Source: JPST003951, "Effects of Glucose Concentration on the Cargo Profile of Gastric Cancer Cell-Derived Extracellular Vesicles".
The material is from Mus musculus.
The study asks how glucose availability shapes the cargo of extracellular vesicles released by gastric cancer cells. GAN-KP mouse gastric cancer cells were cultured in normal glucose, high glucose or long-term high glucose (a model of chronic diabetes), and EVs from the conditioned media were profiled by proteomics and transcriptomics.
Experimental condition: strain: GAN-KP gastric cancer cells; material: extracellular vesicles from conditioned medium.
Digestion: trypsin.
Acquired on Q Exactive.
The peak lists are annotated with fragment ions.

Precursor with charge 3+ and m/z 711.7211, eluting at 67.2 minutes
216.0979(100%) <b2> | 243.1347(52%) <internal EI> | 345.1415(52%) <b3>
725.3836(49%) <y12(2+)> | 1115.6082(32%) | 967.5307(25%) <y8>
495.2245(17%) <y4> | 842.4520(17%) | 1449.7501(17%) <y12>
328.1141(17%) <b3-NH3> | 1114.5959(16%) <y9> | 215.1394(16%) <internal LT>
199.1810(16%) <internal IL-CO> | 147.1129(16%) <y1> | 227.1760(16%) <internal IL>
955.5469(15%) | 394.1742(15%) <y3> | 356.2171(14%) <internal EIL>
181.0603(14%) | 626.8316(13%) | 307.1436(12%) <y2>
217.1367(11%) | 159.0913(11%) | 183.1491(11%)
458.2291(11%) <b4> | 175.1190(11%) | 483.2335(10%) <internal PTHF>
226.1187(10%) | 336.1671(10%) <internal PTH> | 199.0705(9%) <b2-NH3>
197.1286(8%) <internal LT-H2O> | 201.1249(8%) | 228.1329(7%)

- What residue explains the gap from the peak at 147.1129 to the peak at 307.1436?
  The gap comes to 160.0307. The residue that fits is cysteine (C) with carbamidomethylation, residue mass 160.0306.

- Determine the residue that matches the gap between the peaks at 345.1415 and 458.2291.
  The residue mass of leucine or isoleucine (L/I) is 113.0841, which matches the gap of 113.0876.

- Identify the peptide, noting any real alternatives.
  1) SQEILIPTHFFIVLTSC[Carbamidomethyl]K (99%)

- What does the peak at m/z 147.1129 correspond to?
  The identity of the m/z 147.1129 peak is y1: the last residue (K), charge 1+.

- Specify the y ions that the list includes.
  y1, y2, y3, y4, y8, y9 and y12.

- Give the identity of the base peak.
  m/z 216.0979 is assigned as b2, that is, the first 2 residues (SQ), charge 1+.

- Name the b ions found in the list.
  b2, b3 and b4.